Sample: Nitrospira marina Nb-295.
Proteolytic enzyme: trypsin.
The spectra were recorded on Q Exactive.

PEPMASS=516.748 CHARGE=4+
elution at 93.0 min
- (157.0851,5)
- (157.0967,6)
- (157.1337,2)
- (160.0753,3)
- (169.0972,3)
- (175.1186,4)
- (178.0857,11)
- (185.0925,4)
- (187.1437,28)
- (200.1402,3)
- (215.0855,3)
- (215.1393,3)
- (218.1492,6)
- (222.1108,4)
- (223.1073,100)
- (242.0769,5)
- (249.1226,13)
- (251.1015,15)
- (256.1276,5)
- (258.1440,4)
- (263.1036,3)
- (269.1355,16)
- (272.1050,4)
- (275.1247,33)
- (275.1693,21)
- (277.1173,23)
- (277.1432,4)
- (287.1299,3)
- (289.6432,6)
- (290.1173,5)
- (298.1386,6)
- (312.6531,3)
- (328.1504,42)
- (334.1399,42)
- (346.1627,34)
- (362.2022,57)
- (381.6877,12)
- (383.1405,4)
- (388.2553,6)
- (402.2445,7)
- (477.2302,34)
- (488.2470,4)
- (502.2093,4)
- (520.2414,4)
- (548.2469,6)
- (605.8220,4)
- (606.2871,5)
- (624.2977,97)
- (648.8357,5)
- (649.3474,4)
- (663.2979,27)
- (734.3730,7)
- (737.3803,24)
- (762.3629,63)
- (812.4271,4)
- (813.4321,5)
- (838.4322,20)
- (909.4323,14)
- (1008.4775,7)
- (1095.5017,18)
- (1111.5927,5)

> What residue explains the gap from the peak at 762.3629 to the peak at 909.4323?
Delta = 147.0694; match: phenylalanine (F) (residue mass 147.0684).

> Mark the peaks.
y2 = 218.1492, y3 = 275.1693, y4 = 362.2022, y5 = 477.2302, y6 = 624.2977, y6++ = 312.6531, y7 = 737.3803, y8 = 838.4322, b2 = 275.1247, b3 = 346.1627, b4++ = 222.1108, b6 = 663.2979, b7 = 762.3629, b7++ = 381.6877, b8 = 909.4323, b10 = 1095.5017, b10++ = 548.2469, y2-H2O = 200.1402, y3-NH3 = 258.1440, y10-H2O = 1008.4775, b3-H2O = 328.1504, a7 = 734.3730, internal-GV = 157.0967, internal-AP = 169.0972, internal-TI-CO = 187.1437, internal-TI = 215.1393, internal-FE-CO = 249.1226, internal-FD = 263.1036, internal-GMT-H2O = 272.1050, internal-FE = 277.1173, internal-GMT = 290.1173, internal-FEG = 334.1399

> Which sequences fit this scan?
HHAPYGVFEGMTIFDSGAK
Match confidence: secure

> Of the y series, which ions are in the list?
y2, y3, y4, y5, y6, y7 and y8.